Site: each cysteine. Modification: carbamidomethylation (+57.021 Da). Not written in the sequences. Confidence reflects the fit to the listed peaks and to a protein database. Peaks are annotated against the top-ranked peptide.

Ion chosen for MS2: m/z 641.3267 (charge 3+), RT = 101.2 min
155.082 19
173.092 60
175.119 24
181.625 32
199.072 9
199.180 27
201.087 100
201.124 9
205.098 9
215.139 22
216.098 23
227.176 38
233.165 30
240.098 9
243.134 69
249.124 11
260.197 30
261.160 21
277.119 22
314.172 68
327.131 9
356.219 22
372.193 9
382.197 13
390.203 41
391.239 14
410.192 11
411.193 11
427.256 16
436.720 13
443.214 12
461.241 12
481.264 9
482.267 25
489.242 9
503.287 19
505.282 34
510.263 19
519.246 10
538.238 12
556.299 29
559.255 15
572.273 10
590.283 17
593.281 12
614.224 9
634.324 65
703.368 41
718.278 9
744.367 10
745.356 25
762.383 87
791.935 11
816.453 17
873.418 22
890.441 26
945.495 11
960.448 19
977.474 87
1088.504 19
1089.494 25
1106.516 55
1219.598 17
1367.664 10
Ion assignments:
y2: 260.197
y3: 391.239
y4: 505.282
y5: 634.324
y6: 762.383
y7: 890.441
y8: 977.474
y8 2+: 489.242
y9: 1106.516
y10: 1219.598
b2: 201.087
b3: 314.172
b4: 427.256
b5: 556.299
b6: 703.368
b7: 816.453
b8: 945.495
y6-H2O: 744.367
y6-NH3: 745.356
y7-NH3: 873.418
y7-H2O 2+: 436.720
y8-NH3: 960.448
y9-H2O: 1088.504
y9-NH3: 1089.494
a2: 173.092
internal-LL-CO: 199.180
internal-EL-CO: 215.139
internal-SQ: 216.098
internal-LL: 227.176
internal-FL-CO: 233.165
internal-EL: 243.134
internal-EF-CO: 249.124
internal-FL: 261.160
internal-EF: 277.119
internal-ELL: 356.219
internal-LEF-H2O: 372.193
internal-LEF: 390.203
internal-LLEF: 503.287
internal-EFLE: 519.246
Sequence: AELLEFLESQQENMIK (confidence 0.99)
PTMs: none; Formula: C84H136N20O29S; Calculated monoisotopic mass: 1920.9503 Da; Error: +4.2 ppm; Backbone bonds with an ion: 13 of 15; Order not fixed by the main ion series: A1-E2, I15-K16

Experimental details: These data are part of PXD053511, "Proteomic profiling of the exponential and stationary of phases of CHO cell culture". Sample from Cricetulus griseus. Conditions of this sample: strain: CHO-K1GS (non-antibody producing); material: cell pellet; medium: CD FortiCHO with 4 mM L-glutamine; treatment: cycloheximide before harvest; dose: 100 µg/ml for 5 min; time: 96 h (exponential phase). The digest was prepared with trypsin. Instrument: Orbitrap Eclipse; fragmentation: HCD.